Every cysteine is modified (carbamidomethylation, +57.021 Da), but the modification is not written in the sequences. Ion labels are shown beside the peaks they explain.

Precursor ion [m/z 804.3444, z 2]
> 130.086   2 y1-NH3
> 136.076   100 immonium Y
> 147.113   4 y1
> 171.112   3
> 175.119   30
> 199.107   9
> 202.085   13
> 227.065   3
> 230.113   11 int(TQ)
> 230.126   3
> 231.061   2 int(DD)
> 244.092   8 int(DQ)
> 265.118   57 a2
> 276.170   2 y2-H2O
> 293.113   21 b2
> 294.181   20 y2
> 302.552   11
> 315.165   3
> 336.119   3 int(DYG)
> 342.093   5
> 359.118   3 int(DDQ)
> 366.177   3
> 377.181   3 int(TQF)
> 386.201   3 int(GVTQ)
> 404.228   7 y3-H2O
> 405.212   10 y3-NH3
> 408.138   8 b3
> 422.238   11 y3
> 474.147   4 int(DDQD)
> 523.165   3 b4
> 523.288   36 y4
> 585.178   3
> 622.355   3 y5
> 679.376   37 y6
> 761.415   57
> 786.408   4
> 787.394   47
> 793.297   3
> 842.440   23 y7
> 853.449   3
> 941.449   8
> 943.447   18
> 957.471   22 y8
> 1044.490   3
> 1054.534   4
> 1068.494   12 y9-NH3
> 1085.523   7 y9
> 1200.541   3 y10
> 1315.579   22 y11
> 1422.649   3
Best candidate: YEDDQDYGVTQFK
How sure: secure
Modified residues: none; Theoretical neutral mass: 1606.6787 Da; Precursor error: -2.8 ppm; Bond coverage: 11 of 12; Organism: Cajanus cajan; Measured neutral mass: 1606.674 Da; Residues whose order the peaks leave open: Y1-E2

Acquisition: The sample is from Cajanus cajan. Recorded for this sample: material: leaf. Digestion: trypsin. Spectra from Q Exactive HF.